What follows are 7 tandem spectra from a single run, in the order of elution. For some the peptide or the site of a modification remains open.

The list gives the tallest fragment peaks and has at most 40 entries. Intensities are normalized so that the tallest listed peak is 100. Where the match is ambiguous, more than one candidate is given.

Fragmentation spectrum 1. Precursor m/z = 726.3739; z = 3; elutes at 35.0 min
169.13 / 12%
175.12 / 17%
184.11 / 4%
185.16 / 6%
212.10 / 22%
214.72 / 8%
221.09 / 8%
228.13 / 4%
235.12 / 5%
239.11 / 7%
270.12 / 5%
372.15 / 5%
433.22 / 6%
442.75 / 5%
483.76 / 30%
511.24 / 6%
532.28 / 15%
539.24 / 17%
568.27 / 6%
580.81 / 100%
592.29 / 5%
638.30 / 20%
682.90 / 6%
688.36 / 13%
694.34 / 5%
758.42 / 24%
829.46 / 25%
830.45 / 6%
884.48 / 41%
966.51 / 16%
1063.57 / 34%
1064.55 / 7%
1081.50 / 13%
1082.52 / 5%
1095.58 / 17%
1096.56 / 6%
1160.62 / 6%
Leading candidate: HTYHVINTDPNPVNEQVAK isolated at M+1
Reliability: 0.85
Runners-up: something else - 0.15
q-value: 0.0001
Identified fragments:
169.13 / 12% ?
175.12 / 17% ?
184.11 / 4% ?
185.16 / 6% ?
212.10 / 22% ?
214.72 / 8% ?
221.09 / 8% ?
228.13 / 4% ?
235.12 / 5% ?
239.11 / 7% b(2)
270.12 / 5% b(4)^2
372.15 / 5% internal-NEQ
433.22 / 6% b(7)^2
442.75 / 5% y(8)^2
483.76 / 30% ?
511.24 / 6% a(4)
532.28 / 15% ?
539.24 / 17% b(4)
568.27 / 6% ?
580.81 / 100% ?
592.29 / 5% ?
638.30 / 20% b(5)
682.90 / 6% ?
688.36 / 13% y(6)
694.34 / 5% ?
758.42 / 24% ?
829.46 / 25% ?
830.45 / 6% ?
884.48 / 41% y(8)
966.51 / 16% ?
1063.57 / 34% ?
1064.55 / 7% ?
1081.50 / 13% b(9)
1082.52 / 5% ?
1095.58 / 17% y(10)
1096.56 / 6% ?
1160.62 / 6% ?

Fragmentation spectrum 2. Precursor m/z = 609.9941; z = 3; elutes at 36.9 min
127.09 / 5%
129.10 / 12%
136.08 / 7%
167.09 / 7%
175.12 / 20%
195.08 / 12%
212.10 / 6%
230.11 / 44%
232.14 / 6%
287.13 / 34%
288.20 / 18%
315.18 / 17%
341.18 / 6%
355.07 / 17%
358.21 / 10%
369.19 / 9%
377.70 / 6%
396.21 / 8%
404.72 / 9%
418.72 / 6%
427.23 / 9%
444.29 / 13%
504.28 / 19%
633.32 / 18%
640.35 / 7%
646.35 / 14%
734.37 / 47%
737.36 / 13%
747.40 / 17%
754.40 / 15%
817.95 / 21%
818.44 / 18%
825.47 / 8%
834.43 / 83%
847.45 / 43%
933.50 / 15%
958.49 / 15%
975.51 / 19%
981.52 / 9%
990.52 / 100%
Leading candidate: GTRPGK[+43.0058]NVQLTESEIR
Reliability: 0.85
Runners-up: something else - 0.15
Mass error: +0.3 ppm | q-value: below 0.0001
Identified fragments:
127.09 / 5% ?
129.10 / 12% ?
136.08 / 7% ?
167.09 / 7% ?
175.12 / 20% y(1)
195.08 / 12% ?
212.10 / 6% ?
230.11 / 44% ?
232.14 / 6% ?
287.13 / 34% ?
288.20 / 18% y(2)
315.18 / 17% b(3)
341.18 / 6% ?
355.07 / 17% ?
358.21 / 10% ?
369.19 / 9% b(7)-NH3^2
377.70 / 6% b(7)^2
396.21 / 8% ?
404.72 / 9% ?
418.72 / 6% b(8)-NH3^2
427.23 / 9% b(8)^2
444.29 / 13% ?
504.28 / 19% y(4)
633.32 / 18% y(5)
640.35 / 7% b(6)
646.35 / 14% ?
734.37 / 47% y(6)
737.36 / 13% b(7)-NH3
747.40 / 17% ?
754.40 / 15% b(7)
817.95 / 21% ?
818.44 / 18% ?
825.47 / 8% ?
834.43 / 83% ?
847.45 / 43% y(7)
933.50 / 15% ?
958.49 / 15% y(8)-NH3
975.51 / 19% y(8)
981.52 / 9% b(9)
990.52 / 100% ?

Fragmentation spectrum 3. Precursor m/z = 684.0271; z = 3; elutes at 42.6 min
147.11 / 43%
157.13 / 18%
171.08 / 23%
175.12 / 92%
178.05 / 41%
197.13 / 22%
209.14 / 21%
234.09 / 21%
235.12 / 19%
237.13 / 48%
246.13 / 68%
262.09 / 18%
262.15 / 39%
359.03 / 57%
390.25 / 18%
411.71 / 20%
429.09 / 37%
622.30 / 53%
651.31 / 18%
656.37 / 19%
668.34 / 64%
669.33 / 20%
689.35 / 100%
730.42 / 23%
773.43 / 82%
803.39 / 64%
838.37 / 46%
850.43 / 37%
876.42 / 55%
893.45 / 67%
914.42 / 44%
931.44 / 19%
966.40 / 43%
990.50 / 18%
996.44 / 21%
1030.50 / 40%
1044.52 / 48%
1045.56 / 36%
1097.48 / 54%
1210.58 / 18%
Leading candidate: HVIDGEK[+43.0058]AIIQNPSETQK
Reliability: 0.90
Runners-up: none found
Mass error: +5.1 ppm | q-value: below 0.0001
Identified fragments:
147.11 / 43% y(1)
157.13 / 18% ?
171.08 / 23% ?
175.12 / 92% ?
178.05 / 41% ?
197.13 / 22% ?
209.14 / 21% a(2)
234.09 / 21% ?
235.12 / 19% ?
237.13 / 48% b(2)
246.13 / 68% ?
262.09 / 18% ?
262.15 / 39% ?
359.03 / 57% ?
390.25 / 18% ?
411.71 / 20% b(7)^2
429.09 / 37% ?
622.30 / 53% ?
651.31 / 18% b(6)
656.37 / 19% ?
668.34 / 64% ?
669.33 / 20% ?
689.35 / 100% y(6)
730.42 / 23% ?
773.43 / 82% ?
803.39 / 64% y(7)
838.37 / 46% ?
850.43 / 37% ?
876.42 / 55% b(8)-NH3
893.45 / 67% b(8)
914.42 / 44% y(8)-NH3
931.44 / 19% y(8)
966.40 / 43% ?
990.50 / 18% ?
996.44 / 21% ?
1030.50 / 40% ?
1044.52 / 48% y(9)
1045.56 / 36% ?
1097.48 / 54% ?
1210.58 / 18% ?

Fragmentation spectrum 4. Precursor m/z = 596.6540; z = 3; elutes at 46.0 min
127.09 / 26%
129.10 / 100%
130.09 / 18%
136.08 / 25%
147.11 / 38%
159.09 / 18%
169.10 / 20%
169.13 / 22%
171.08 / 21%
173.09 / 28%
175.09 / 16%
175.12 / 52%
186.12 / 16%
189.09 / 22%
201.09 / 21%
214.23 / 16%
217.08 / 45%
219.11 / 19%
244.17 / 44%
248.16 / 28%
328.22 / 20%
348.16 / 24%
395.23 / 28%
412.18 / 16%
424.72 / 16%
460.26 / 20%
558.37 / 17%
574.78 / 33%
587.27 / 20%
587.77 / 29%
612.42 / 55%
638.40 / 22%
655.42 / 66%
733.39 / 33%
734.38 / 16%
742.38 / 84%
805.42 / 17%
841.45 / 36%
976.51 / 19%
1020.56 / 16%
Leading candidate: K[+43.0058]KHPAENVVFAEFTK
Reliability: 0.70
Runners-up: KK[+43.0058]HPAENVVFAEFTK - 0.15; something else - 0.15
Identified fragments, assuming the first:
127.09 / 26% ?
129.10 / 100% y(1)-H2O
130.09 / 18% y(1)-NH3
136.08 / 25% ?
147.11 / 38% y(1)
159.09 / 18% ?
169.10 / 20% ?
169.13 / 22% ?
171.08 / 21% ?
173.09 / 28% ?
175.09 / 16% ?
175.12 / 52% ?
186.12 / 16% ?
189.09 / 22% ?
201.09 / 21% ?
214.23 / 16% ?
217.08 / 45% ?
219.11 / 19% ?
244.17 / 44% ?
248.16 / 28% y(2)
328.22 / 20% ?
348.16 / 24% internal-FAE
395.23 / 28% y(3)
412.18 / 16% internal-PAEN
424.72 / 16% b(7)^2
460.26 / 20% internal-NVVF
558.37 / 17% ?
574.78 / 33% ?
587.27 / 20% ?
587.77 / 29% ?
612.42 / 55% ?
638.40 / 22% ?
655.42 / 66% ?
733.39 / 33% ?
734.38 / 16% ?
742.38 / 84% y(6)
805.42 / 17% ?
841.45 / 36% y(7)
976.51 / 19% ?
1020.56 / 16% ?

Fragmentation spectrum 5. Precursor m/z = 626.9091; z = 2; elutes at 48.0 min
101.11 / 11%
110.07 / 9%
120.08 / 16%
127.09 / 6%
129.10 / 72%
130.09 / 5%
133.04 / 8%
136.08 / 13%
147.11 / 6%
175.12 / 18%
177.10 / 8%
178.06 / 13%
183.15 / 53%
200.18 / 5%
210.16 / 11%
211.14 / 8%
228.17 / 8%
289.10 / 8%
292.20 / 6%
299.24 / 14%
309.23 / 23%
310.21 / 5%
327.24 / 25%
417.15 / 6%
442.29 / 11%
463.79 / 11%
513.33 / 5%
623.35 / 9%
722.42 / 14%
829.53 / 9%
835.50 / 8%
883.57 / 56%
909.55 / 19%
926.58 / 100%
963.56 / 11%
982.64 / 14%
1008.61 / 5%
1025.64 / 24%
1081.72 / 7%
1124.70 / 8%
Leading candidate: KVVPSALK[+43.0058]VLR
Reliability: 0.75
Runners-up: something else - 0.25
Identified fragments:
101.11 / 11% a(1)
110.07 / 9% ?
120.08 / 16% ?
127.09 / 6% ?
129.10 / 72% ?
130.09 / 5% ?
133.04 / 8% ?
136.08 / 13% ?
147.11 / 6% ?
175.12 / 18% y(1)
177.10 / 8% ?
178.06 / 13% ?
183.15 / 53% ?
200.18 / 5% a(2)
210.16 / 11% b(2)-H2O
211.14 / 8% b(2)-NH3
228.17 / 8% b(2)
289.10 / 8% ?
292.20 / 6% ?
299.24 / 14% a(3)
309.23 / 23% b(3)-H2O
310.21 / 5% b(3)-NH3
327.24 / 25% b(3)
417.15 / 6% ?
442.29 / 11% ?
463.79 / 11% y(8)^2
513.33 / 5% y(9)^2
623.35 / 9% ?
722.42 / 14% ?
829.53 / 9% y(7)
835.50 / 8% ?
883.57 / 56% ?
909.55 / 19% y(8)-NH3
926.58 / 100% y(8)
963.56 / 11% ?
982.64 / 14% ?
1008.61 / 5% y(9)-NH3
1025.64 / 24% y(9)
1081.72 / 7% ?
1124.70 / 8% y(10)

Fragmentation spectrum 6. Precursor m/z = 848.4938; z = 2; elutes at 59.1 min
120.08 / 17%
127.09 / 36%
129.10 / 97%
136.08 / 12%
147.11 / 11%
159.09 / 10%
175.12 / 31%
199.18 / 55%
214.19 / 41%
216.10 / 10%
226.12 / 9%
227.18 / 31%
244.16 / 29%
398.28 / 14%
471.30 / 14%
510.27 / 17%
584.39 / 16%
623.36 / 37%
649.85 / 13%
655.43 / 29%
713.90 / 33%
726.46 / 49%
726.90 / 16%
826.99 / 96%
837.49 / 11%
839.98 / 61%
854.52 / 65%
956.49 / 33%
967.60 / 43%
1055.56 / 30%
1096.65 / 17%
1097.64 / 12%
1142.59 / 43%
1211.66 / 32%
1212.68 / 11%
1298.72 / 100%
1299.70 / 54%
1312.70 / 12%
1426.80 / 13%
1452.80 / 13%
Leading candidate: [+43.0058]-LLKSDEIQAALRAPK
Reliability: 0.40
Runners-up: LLK[+43.0058]SDEIQAALRAPK - 0.40; something else - 0.20
Identified fragments, assuming the first:
120.08 / 17% ?
127.09 / 36% ?
129.10 / 97% a(1)
136.08 / 12% ?
147.11 / 11% y(1)
159.09 / 10% ?
175.12 / 31% ?
199.18 / 55% ?
214.19 / 41% ?
216.10 / 10% ?
226.12 / 9% ?
227.18 / 31% ?
244.16 / 29% y(2)
398.28 / 14% b(3)
471.30 / 14% y(4)
510.27 / 17% ?
584.39 / 16% y(5)
623.36 / 37% ?
649.85 / 13% y(12)^2
655.43 / 29% y(6)
713.90 / 33% y(13)^2
726.46 / 49% y(7)
726.90 / 16% ?
826.99 / 96% ?
837.49 / 11% y(8)-NH3
839.98 / 61% precursor-NH3^2
854.52 / 65% y(8)
956.49 / 33% ?
967.60 / 43% y(9)
1055.56 / 30% ?
1096.65 / 17% y(10)
1097.64 / 12% ?
1142.59 / 43% ?
1211.66 / 32% y(11)
1212.68 / 11% ?
1298.72 / 100% y(12)
1299.70 / 54% ?
1312.70 / 12% ?
1426.80 / 13% y(13)
1452.80 / 13% b(13)

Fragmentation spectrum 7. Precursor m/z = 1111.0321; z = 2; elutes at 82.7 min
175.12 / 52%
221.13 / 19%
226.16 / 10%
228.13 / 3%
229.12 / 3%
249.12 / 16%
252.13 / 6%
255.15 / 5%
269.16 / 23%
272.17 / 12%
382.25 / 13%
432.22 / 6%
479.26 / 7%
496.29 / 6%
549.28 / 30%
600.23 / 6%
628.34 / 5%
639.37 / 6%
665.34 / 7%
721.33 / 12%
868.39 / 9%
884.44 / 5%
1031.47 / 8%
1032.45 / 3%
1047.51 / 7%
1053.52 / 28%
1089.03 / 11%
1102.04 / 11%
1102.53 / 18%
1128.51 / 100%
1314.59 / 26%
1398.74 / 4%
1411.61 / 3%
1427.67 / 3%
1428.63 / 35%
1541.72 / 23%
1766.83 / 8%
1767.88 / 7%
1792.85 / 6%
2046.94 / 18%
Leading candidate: TFYPK[+43.0058]LNWPYFGDYNPR
Reliability: 0.90
Runners-up: none found
Mass error: +3.0 ppm | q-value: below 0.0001
Identified fragments:
175.12 / 52% y(1)
221.13 / 19% a(2)
226.16 / 10% ?
228.13 / 3% internal-LN
229.12 / 3% ?
249.12 / 16% b(2)
252.13 / 6% ?
255.15 / 5% y(2)-NH3
269.16 / 23% internal-PK[+43.0058]
272.17 / 12% y(2)
382.25 / 13% internal-PK[+43.0058]L
432.22 / 6% internal-YPK[+43.0058]
479.26 / 7% ?
496.29 / 6% internal-PK[+43.0058]LN
549.28 / 30% y(4)
600.23 / 6% ?
628.34 / 5% ?
639.37 / 6% ?
665.34 / 7% ?
721.33 / 12% y(6)
868.39 / 9% y(7)
884.44 / 5% ?
1031.47 / 8% ?
1032.45 / 3% ?
1047.51 / 7% ?
1053.52 / 28% ?
1089.03 / 11% ?
1102.04 / 11% ?
1102.53 / 18% ?
1128.51 / 100% y(9)
1314.59 / 26% y(10)
1398.74 / 4% ?
1411.61 / 3% y(11)-NH3
1427.67 / 3% ?
1428.63 / 35% y(11)
1541.72 / 23% y(12)
1766.83 / 8% ?
1767.88 / 7% ?
1792.85 / 6% y(14)-NH3
2046.94 / 18% b(16)

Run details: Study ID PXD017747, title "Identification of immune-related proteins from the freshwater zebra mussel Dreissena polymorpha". Organism: Dreissena polymorpha. Proteins were cut into peptides with trypsin. The measurements were made on Q Exactive HF.